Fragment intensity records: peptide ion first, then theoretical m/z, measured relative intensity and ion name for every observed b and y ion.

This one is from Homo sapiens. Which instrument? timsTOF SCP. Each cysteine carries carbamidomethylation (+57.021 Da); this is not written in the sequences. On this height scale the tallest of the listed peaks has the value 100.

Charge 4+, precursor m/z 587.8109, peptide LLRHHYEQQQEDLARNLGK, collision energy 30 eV
m/z 317.218, intensità 24 (y3)
m/z 329.703, intensità 78 (y6++)
m/z 383.277, intensità 49 (b3)
m/z 386.245, intensità 100 (y7++)
m/z 410.732, intensità 65 (b6++)
m/z 431.261, intensità 31 (y4)
m/z 443.759, intensità 39 (y8++)
m/z 475.254, intensità 88 (b7++)
m/z 520.335, intensità 34 (b4)
m/z 603.312, intensità 16 (b9++)
m/z 657.394, intensità 59 (b5)
m/z 658.399, intensità 49 (y6)
m/z 700.368, intensità 44 (y12++)
m/z 771.484, intensità 56 (y7)
m/z 789.376, intensità 6 (b12++)

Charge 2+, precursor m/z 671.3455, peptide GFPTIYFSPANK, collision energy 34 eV
m/z 205.097, intensità 6 (b2)
m/z 261.156, intensità 10 (y2)
m/z 302.150, intensità 12 (b3)
m/z 332.193, intensità 9 (y3)
m/z 403.198, intensità 24 (b4)
m/z 429.246, intensità 87 (y4)
m/z 516.278, intensità 74 (y5)
m/z 516.282, intensità 46 (b5)
m/z 663.346, intensità 77 (y6)
m/z 679.345, intensità 16 (b6)
m/z 826.409, intensità 100 (y7)
m/z 826.413, intensità 84 (b7)
m/z 913.445, intensità 5 (b8)
m/z 939.493, intensità 53 (y8)
m/z 1040.541, intensità 18 (y9)
m/z 1137.594, intensità 16 (y10)

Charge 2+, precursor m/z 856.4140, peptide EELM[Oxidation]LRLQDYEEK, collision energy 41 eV
m/z 276.155, intensità 53 (y2)
m/z 372.177, intensità 94 (b3)
m/z 405.198, intensità 96 (y3)
m/z 519.212, intensità 66 (b4)
m/z 568.261, intensità 75 (y4)
m/z 683.288, intensità 100 (y5)
m/z 811.347, intensità 92 (y6)
m/z 1029.540, intensità 70 (b8)
m/z 1144.567, intensità 52 (b9)

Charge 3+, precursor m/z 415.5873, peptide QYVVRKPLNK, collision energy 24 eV
m/z 236.150, intensità 35 (y4++)
m/z 261.156, intensità 38 (y2)
m/z 292.129, intensità 15 (b2)
m/z 374.240, intensità 17 (y3)
m/z 378.248, intensità 52 (y6++)
m/z 427.782, intensità 79 (y7++)
m/z 436.261, intensità 13 (b7++)
m/z 471.293, intensità 80 (y4)
m/z 477.316, intensità 100 (y8++)
m/z 492.803, intensità 48 (b8++)
m/z 549.825, intensità 50 (b9++)
m/z 558.848, intensità 31 (y9++)
m/z 599.388, intensità 27 (y5)
m/z 646.367, intensità 11 (b5)
m/z 755.489, intensità 29 (y6)
m/z 854.557, intensità 30 (y7)
m/z 953.625, intensità 24 (y8)

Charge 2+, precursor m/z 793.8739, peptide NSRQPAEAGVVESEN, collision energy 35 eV
m/z 262.103, intensità 43 (y2)
m/z 349.135, intensità 94 (y3)
m/z 358.183, intensità 50 (b3)
m/z 478.178, intensità 100 (y4)
m/z 486.242, intensità 66 (b4)
m/z 577.246, intensità 75 (y5)
m/z 654.332, intensità 77 (b6)
m/z 733.336, intensità 50 (y7)
m/z 783.374, intensità 54 (b7)
m/z 804.373, intensità 20 (y8)
m/z 854.411, intensità 63 (b8)
m/z 911.433, intensità 48 (b9)
m/z 1010.501, intensità 37 (b10)
m/z 1101.506, intensità 68 (y11)
m/z 1109.570, intensità 28 (b11)
m/z 1229.564, intensità 17 (y12)
m/z 1238.612, intensità 46 (b12)
m/z 1325.644, intensità 51 (b13)

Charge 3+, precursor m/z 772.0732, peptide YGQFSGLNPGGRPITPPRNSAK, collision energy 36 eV
m/z 349.151, intensità 39 (b3)
m/z 496.219, intensità 67 (b4)
m/z 640.273, intensità 47 (b6)
m/z 724.410, intensità 100 (y14++)
m/z 769.432, intensità 13 (y7)
m/z 773.394, intensità 66 (b15++)
m/z 781.432, intensità 49 (y15++)
m/z 866.484, intensità 80 (y17++)
m/z 910.000, intensità 60 (y18++)
m/z 983.534, intensità 49 (y19++)

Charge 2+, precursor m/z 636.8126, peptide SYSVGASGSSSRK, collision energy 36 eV
m/z 251.103, intensità 57 (b2)
m/z 338.135, intensità 86 (b3)
m/z 390.246, intensità 89 (y3)
m/z 437.203, intensità 15 (b4)
m/z 564.310, intensità 82 (y5)
m/z 621.331, intensità 95 (y6)
m/z 708.363, intensità 94 (y7)
m/z 709.315, intensità 82 (b8)
m/z 779.401, intensità 86 (y8)
m/z 836.422, intensità 100 (y9)
m/z 935.490, intensità 55 (y10)
m/z 1022.523, intensità 36 (y11)